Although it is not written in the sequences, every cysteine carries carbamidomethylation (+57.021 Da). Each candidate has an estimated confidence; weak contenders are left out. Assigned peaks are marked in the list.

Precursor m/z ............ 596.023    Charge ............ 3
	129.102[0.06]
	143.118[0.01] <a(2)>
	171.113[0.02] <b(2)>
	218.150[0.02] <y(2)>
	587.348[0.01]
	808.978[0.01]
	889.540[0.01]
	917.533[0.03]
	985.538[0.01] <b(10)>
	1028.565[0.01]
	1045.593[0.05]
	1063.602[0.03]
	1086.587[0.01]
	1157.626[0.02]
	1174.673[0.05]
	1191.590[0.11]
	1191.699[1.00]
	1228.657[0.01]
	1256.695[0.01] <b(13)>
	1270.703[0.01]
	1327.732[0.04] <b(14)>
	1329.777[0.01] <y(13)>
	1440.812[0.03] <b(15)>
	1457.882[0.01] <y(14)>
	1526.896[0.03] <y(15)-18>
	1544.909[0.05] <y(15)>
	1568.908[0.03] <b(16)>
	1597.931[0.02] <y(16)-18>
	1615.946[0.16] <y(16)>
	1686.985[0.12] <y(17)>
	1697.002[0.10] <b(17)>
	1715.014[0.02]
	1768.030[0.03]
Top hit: VAASKERSGVSLAALKKA
How sure: high, 99%
PTMs: none | Measured neutral mass: 1785.047 Da

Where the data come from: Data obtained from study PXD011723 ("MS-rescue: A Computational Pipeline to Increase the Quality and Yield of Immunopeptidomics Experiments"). Sample organism: Homo sapiens. Conditions of this sample: strain: Jurkat; material: cells; health: T-cell acute lymphoblastic leukemia; treatment: lysis with sodium deoxycholate; dose: 0.25% (w/v); extract: HLA class I immunoprecipitation (W6/32); fraction: pooled odd fractions. Protease: none. Spectrometer: Orbitrap Fusion Lumos.